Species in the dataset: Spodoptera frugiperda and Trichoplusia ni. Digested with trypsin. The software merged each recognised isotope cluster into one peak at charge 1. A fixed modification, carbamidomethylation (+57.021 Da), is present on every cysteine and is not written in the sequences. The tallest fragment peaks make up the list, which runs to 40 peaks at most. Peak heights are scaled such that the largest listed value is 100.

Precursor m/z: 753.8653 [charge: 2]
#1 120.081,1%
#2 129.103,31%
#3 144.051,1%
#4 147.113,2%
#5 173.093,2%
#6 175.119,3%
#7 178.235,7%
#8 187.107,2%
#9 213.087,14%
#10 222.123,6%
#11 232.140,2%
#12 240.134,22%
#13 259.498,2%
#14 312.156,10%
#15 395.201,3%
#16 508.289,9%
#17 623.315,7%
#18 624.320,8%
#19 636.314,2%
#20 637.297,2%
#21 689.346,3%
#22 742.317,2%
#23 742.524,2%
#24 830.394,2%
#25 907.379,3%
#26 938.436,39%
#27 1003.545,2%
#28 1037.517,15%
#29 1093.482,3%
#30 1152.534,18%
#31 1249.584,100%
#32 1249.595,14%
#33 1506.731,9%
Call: EKPDVWEDIYGR
Probability correct: 0.99
Modifications: none; Chemical formula: C68H99N17O22; Monoisotopic mass: 1505.7151 Da; Mass error: +0.7 ppm; Intensity explained: 73%; Protein: Nucleolar MIF4G domain-containing protein 1 homolog (LOC113497782, A0A7E5VY79); Organism: Trichoplusia ni; Neutral mass: 1505.716 Da
Annotated peaks:
175.119 → y1
213.087 → internal-PD
232.140 → y2
240.134 → b2-H2O
312.156 → internal-PDV
395.201 → y3
508.289 → y4
623.315 → y5
689.346 → y11++
938.436 → y7
1037.517 → y8
1152.534 → y9
1249.584 → y10
1506.731 → parent